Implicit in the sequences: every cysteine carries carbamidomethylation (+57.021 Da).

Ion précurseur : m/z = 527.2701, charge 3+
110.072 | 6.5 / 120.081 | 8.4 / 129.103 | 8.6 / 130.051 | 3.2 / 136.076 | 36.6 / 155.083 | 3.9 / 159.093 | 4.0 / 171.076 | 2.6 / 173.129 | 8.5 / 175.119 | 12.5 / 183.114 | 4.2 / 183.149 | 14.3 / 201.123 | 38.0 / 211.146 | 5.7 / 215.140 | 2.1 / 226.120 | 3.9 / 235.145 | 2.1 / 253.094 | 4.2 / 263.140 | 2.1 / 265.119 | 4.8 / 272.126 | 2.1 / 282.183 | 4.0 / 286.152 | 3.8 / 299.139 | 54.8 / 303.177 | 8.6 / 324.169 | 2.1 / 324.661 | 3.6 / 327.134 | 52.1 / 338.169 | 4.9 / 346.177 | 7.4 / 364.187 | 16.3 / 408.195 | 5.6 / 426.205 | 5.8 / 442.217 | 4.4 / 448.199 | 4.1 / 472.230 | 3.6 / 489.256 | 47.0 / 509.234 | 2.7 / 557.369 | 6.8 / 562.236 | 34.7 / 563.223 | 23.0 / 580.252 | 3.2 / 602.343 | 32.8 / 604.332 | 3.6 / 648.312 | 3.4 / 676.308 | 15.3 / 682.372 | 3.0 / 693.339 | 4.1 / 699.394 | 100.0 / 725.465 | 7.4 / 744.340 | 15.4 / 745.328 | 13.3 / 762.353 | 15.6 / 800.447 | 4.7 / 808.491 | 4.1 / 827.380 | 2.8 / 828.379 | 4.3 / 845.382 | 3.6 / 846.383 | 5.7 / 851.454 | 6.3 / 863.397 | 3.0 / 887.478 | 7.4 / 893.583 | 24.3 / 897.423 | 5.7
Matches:
1. QAQHDLSTPLWQR, 99%
Formula: C69H106N22O21
Theoretical neutral mass: 1578.7903 Da
Mass error: -1.1 ppm
Bonds covered: 8 of 12
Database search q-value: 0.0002
Peak annotations: 110.072 H immonium | 159.093 W immonium | 173.129 int LS-CO | 175.119 y1+ | 183.114 int LS-H2O | 183.149 int PL-CO | 201.123 int LS | 211.146 int PL | 253.094 int HD | 286.152 y2-NH3+ | 303.177 y2+ | 338.169 b6-H2O++ | 448.199 b4-NH3+ | 472.230 y3-NH3+ | 489.256 y3+ | 562.236 b5-H2O+ | 563.223 b5-NH3+ | 580.252 b5+ | 602.343 y4+ | 676.308 b6-NH3+ | 682.372 y5-NH3+ | 693.339 b6+ | 699.394 y5+ | 762.353 b7-H2O+ | 800.447 y6+ | 863.397 b8-H2O+ | 887.478 y7+

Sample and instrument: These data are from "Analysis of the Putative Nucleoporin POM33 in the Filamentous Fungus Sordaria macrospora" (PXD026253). This one is from Sordaria macrospora. The sample was digested using trypsin. The instrument was Q Exactive HF. These are deconvoluted peaks, so an ion of higher charge, the precursor included, can appear at its 1+ m/z.